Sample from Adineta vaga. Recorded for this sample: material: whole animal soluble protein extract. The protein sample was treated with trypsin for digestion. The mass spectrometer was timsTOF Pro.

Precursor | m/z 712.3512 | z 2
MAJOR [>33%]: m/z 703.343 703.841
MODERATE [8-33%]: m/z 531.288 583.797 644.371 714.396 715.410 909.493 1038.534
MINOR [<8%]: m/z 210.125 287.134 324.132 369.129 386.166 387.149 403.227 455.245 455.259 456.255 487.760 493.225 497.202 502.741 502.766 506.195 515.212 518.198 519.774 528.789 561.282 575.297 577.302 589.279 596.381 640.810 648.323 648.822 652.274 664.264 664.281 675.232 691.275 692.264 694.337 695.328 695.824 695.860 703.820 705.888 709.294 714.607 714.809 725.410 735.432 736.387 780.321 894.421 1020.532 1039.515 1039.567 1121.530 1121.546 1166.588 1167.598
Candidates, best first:
* QEQEH[Carbamidomethyl]ALQVER	90%
Chemical formula: C58H94N20O22
Intensity explained: 70%
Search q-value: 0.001
Identified fragments: 287.134 = y2-17; 324.132 = int. EH[Carbamidomethyl]; 386.166 = b3; 387.149 = int. EQE; 403.227 = y3; 455.245 = y7^2; 497.202 = b4-18; 515.212 = b4; 519.774 = y8^2; 531.288 = y4; 575.297 = y9-17^2; 583.797 = y9^2; 644.371 = y5; 648.323 = y10^2; 648.822 = y10^2 iso1; 691.275 = b5-18; 692.264 = b5-17; 703.343 = precursor-18^2; 703.841 = precursor-17^2; 709.294 = b5; 715.410 = y6; 780.321 = b6; 909.493 = y7; 1020.532 = y8-18; 1038.534 = y8; 1166.588 = y9